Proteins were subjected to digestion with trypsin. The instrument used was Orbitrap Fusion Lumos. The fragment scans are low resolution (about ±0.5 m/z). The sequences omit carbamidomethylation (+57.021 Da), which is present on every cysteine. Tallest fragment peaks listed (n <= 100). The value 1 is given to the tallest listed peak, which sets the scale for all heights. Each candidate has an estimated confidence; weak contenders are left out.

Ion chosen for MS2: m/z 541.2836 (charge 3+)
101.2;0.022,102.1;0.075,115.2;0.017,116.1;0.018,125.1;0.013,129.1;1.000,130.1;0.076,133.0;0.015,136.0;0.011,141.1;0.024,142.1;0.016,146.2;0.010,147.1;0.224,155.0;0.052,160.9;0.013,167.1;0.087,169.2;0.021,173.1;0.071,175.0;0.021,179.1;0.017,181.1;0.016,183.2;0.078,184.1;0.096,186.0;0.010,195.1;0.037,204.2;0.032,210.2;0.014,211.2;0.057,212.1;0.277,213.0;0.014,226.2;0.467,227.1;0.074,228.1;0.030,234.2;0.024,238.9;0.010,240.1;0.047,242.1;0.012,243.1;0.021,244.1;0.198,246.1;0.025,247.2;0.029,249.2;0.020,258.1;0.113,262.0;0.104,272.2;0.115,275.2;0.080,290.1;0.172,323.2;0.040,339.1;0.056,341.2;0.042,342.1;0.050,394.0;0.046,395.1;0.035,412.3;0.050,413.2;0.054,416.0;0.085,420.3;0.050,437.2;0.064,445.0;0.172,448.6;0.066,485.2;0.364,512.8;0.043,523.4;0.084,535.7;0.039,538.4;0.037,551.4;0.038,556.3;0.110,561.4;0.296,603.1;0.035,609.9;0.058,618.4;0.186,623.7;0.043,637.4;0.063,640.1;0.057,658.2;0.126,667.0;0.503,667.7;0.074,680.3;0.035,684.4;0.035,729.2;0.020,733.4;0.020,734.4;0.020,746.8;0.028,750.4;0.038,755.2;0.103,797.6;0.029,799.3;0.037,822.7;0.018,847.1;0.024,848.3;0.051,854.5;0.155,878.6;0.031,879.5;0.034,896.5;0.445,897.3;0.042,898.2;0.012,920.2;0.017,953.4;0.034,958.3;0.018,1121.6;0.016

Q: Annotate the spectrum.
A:
| m/z | ion |
|---|---|
| 102.1 | a1 |
| 129.1 | y1-H2O |
| 147.1 | y1 |
| 258.1 | y2-NH3 |
| 262.0 | a2 |
| 275.2 | y2 |
| 290.1 | b2 |
| 445.0 | y12 3+ |
| 485.2 | y4 |
| 512.8 | y9 2+ |
| 556.3 | y5 |
| 561.4 | y10 2+ |
| 618.4 | y11 2+ |
| 667.0 | y12 2+ |
| 684.4 | y6 |
| 746.8 | y13 2+ |
| 879.5 | y8-NH3 |
| 896.5 | y8 |

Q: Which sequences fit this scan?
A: ECPNPKPDKAPLQK
How sure: secure